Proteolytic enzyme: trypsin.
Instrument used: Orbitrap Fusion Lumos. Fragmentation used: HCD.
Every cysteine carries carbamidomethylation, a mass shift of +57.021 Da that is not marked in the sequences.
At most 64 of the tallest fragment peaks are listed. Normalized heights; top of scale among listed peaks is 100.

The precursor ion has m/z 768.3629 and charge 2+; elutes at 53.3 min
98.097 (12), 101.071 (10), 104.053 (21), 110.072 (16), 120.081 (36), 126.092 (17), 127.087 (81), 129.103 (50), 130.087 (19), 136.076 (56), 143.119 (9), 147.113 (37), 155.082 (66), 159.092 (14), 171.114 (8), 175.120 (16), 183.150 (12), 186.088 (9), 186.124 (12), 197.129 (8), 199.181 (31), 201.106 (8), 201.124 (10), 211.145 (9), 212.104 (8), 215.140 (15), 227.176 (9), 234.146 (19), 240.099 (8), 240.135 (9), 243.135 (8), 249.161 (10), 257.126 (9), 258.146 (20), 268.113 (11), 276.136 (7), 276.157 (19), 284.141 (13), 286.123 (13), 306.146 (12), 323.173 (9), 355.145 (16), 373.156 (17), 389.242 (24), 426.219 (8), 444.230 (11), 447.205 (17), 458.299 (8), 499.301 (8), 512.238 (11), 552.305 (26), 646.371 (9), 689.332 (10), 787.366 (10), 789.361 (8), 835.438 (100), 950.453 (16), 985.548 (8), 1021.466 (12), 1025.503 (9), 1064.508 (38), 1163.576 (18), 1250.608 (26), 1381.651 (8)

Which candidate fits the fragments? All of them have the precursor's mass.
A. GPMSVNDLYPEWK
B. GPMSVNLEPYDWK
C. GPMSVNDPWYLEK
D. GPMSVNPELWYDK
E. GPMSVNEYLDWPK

Option C, GPMSVNDPWYLEK. Ion types: b and y; matched: 10 for A, 9 for B, 12 for C, 9 for D and 9 for E.

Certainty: very high, 99%
Annotated peaks: {"immonium M": 104.05, "a2": 127.09, "y1-H2O": 129.10, "y1-NH3": 130.09, "immonium Y": 136.08, "y1": 147.11, "b2": 155.08, "immonium W": 159.09, "internal-LE-CO": 215.14, "internal-LE": 243.14, "y2-H2O": 258.15, "b3-H2O": 268.11, "y2": 276.16, "internal-PW": 284.14, "b3": 286.12, "b4-H2O": 355.15, "b4": 373.16, "y3": 389.24, "internal-PWY": 447.21, "y4": 552.31, "internal-PWYLE": 689.33, "y6": 835.44, "y8": 1064.51, "y9": 1163.58, "y10": 1250.61, "y11": 1381.65}